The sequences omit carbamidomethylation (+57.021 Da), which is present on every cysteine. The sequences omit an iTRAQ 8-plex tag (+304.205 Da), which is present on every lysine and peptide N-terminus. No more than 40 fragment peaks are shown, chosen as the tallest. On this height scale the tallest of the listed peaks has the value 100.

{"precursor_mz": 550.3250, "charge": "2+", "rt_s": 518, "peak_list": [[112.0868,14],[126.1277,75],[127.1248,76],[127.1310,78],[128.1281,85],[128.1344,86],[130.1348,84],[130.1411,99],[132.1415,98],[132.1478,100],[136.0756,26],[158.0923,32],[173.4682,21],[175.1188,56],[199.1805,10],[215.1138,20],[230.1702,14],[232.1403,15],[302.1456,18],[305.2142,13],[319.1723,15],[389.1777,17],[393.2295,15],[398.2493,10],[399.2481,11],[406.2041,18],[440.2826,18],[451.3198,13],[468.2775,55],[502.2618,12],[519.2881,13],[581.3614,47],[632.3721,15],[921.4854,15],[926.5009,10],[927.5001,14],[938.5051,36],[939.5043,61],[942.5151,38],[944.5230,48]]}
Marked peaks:
175.12 y1
232.14 y2
319.17 y3
406.20 y4
519.29 y5
632.37 y6
468.28 b1
581.36 b2
158.09 y1-NH3
215.11 y2-NH3
302.15 y3-NH3
389.18 y4-NH3
502.26 y5-NH3
440.28 a1
112.09 immonium R-NH3
136.08 immonium Y
305.21 tag ion
Putative IDs: {"YLLSSGR": "99%"}
Formula: C42[13C]7H82N13[15N]O14
Monoisotopic mass: 1098.6340 Da
Precursor mass error: +1.3 ppm
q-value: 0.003
Protein's organism: Saccharomyces cerevisiae
Observed mass: 1098.635 Da
Stretches of unproven order: none

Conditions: The sample is from Saccharomyces cerevisiae. Proteins were digested with trypsin. How were the ions fragmented? By HCD.